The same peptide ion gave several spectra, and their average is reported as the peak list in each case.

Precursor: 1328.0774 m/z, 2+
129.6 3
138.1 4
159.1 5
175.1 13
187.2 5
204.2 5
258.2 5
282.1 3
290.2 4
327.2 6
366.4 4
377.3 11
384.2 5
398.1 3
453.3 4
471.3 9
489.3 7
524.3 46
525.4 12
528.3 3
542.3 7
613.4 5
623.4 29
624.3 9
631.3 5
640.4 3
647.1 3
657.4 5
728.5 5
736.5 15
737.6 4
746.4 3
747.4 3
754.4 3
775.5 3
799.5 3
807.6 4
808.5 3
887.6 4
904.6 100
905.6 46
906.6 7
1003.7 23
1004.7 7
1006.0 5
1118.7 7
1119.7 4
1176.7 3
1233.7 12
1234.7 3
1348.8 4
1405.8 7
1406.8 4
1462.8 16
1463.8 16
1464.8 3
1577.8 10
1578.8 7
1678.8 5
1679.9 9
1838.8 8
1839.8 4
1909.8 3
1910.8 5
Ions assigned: 175.1 is y1 +R, 290.2 is y2 +D, 377.3 is y3 +S, 524.3 is y4 +F, 623.4 is y5 +V, 736.5 is y6 +L, 807.6 is y7 +A, 904.6 is y8 +P, 1003.7 is y9 +V, 1118.7 is y10 +D, 1233.7 is y11 +D, 1348.8 is y12 +D, 1405.8 is y13 +G, 1462.8 is y14 +G, 1577.8 is y15 +D, 1678.8 is y16 +T, 1838.8 is y17 +C[Carbamidomethyl], 1909.8 is y18 +A, 187.2 is b2 +SV, 258.2 is b3 +A, 489.3 is b6 +SGS, 746.4 is b9 +GEA, 887.6 is y8-NH3, 327.2 is b4-H2O, 384.2 is b5-H2O, 471.3 is b6-H2O, 528.3 is b7-H2O, 657.4 is b8-H2O, 728.5 is b9-H2O, 799.5 is b10-H2O, 159.1 is a2, 525.4 is y4 isotope, 624.3 is y5 isotope, 737.6 is y6 isotope, 905.6 is y8 isotope, 1004.7 is y9 isotope, 1119.7 is y10 isotope, 1234.7 is y11 isotope, 1406.8 is y13 isotope, 1463.8 is y14 isotope, 1578.8 is y15 isotope, 1839.8 is y17 isotope
Best candidate: SVASGSGEAAC[Carbamidomethyl]TDGGDDDVPALVFSDR
Confidence: 99%
Competing matches: -
Mods: carbamidomethylation on C11; Share of listed intensity explained: 84%; Bond coverage: 21 of 26; Order taken from the database: S1-V2, S4-S6, G7-A9

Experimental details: Sample species: Zea mays. Fragmentation by HCD. Fragment masses are of low resolution, good to about 0.5 m/z.